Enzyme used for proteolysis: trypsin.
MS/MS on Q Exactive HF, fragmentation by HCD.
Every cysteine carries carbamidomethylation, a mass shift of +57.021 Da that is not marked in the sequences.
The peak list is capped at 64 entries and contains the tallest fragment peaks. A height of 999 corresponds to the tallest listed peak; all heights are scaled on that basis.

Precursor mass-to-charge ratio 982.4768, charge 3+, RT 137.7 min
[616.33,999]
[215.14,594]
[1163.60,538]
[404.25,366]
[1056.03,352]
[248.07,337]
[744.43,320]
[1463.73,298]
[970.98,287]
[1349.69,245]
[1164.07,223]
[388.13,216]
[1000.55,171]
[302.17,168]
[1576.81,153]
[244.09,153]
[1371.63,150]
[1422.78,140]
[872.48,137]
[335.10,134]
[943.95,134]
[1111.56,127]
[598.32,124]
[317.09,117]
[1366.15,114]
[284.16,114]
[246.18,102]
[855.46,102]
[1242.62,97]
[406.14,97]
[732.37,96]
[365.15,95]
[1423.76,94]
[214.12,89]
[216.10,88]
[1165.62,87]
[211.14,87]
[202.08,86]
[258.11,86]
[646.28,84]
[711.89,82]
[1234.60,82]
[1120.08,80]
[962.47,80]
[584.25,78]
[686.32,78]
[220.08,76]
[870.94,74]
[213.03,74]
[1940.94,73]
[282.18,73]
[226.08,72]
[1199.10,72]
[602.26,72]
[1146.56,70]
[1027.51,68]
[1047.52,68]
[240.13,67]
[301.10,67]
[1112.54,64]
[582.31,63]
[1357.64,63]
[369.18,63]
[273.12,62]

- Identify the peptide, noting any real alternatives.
  * TISCSASQGISNYLNWYQQKPDGTVK, probability 0.99

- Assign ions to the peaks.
  202.08 = internal SN, 215.14 = b(2), 216.10 = internal SQ, 220.08 = internal SC-CO, 246.18 = y(2), 248.07 = internal SC, 273.12 = internal SQG, 284.16 = b(3)-H2O, 302.17 = b(3), 317.09 = internal SCS-H2O, 335.10 = internal SCS, 365.15 = internal SNY, 404.25 = y(4), 406.14 = internal SCSA, 582.31 = y(10) 2+, 598.32 = y(6)-H2O, 602.26 = b(6)-H2O, 616.33 = y(6), 732.37 = y(12) 2+, 744.43 = y(7), 855.46 = y(8)-NH3, 872.48 = y(8), 962.47 = y(16)-NH3 2+, 970.98 = y(16) 2+, 1000.55 = y(9), 1027.51 = y(17) 2+, 1047.52 = y(18)-NH3 2+, 1056.03 = y(18) 2+, 1111.56 = y(19)-NH3 2+, 1120.08 = y(19) 2+, 1163.60 = y(10), 1199.10 = y(21) 2+, 1242.62 = y(22) 2+, 1349.69 = y(11), 1357.64 = y(24)-NH3 2+, 1366.15 = y(24) 2+, 1463.73 = y(12), 1576.81 = y(13), 1940.94 = y(16)

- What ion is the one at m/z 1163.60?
  What appears at m/z 1163.60 is y(10), namely the last 10 residues (YQQKPDGTVK), charge 1+.

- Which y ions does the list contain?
  y2, y4, y6, y7, y8, y9, y10, y11, y12, y13, y16, y17, y18, y19, y21, y22 and y24.

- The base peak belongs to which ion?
  It is y(6) at m/z 616.33: the last 6 residues (PDGTVK), charge 1+.

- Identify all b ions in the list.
  b2 and b3.